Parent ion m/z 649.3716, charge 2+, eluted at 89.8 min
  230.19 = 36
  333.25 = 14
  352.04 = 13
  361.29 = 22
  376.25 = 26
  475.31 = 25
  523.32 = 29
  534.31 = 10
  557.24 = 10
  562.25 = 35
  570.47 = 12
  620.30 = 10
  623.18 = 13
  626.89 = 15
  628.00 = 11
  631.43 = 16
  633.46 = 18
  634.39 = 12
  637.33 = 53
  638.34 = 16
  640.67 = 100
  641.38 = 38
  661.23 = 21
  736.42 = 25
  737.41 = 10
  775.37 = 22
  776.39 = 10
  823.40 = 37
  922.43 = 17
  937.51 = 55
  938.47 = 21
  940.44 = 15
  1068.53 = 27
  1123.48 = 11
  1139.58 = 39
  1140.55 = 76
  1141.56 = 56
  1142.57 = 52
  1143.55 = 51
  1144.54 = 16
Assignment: (tmt)-MNSVNFK(tmt)
Posterior probability: 99%
Close rivals: n/a
Explained intensity: 51%; Backbone bonds with an ion: 6 of 6; Source protein: Interleukin-10 receptor subunit beta (IL10RB, Q08334); Location: 29-35; Species: Homo sapiens; Precursor neutral mass: 1296.729 Da; Residues the ladder does not order: none
Fragment ions:
- a1, 333.25
- b1, 361.29
- y1, 376.25
- b2, 475.31
- y2, 523.32
- a3, 534.31
- b3, 562.25
- y3-NH3, 620.30
- y3, 637.33
- y3 M+1, 638.34
- p-H2O^2, 640.67
- b4, 661.23
- y4, 736.42
- y4 M+1, 737.41
- b5, 775.37
- b5 M+1, 776.39
- y5, 823.40
- b6, 922.43
- y6, 937.51
- y6 M+1, 938.47

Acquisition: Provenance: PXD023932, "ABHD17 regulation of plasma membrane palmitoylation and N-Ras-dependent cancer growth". Sample species: Homo sapiens. Sample details: strain: OCI-AML3; material: cells. Proteolytic enzyme: trypsin. Fragmentation: CID. Fragment tolerance: 0.5 m/z.